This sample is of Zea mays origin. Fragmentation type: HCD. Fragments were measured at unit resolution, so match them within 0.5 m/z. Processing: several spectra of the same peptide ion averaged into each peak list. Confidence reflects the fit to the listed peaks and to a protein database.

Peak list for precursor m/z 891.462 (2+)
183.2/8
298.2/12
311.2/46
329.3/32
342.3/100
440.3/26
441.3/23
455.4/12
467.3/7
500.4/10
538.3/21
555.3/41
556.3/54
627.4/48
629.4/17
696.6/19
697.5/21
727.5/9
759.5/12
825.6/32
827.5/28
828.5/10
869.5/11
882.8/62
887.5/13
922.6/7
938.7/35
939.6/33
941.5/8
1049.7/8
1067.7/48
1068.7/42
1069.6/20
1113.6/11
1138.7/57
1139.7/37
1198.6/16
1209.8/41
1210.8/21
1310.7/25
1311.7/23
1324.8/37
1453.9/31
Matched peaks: 311.2 [b3-H2O], 329.3 [b3], 440.3 [b4-H2O], 555.3 [b5-H2O], 556.3 [b5-NH3], 627.4 [b6-NH3], 696.6 [y6], 697.5 [b7-H2O], 727.5 [y13^2], 825.6 [y7], 827.5 [b8-NH3], 828.5 [b8-NH3 13C], 882.8 [parent-H2O^2], 938.7 [y8], 1049.7 [y9-H2O], 1067.7 [y9], 1138.7 [y10], 1139.7 [y10 13C], 1198.6 [b11-NH3], 1209.8 [y11], 1210.8 [y11 13C], 1310.7 [b12-H2O], 1324.8 [y12], 1453.9 [y13]
Peptide candidates: {"QSIEDAAELEELLPPK": "99%"}
PTMs: none | Monoisotopic mass: 1780.9095 Da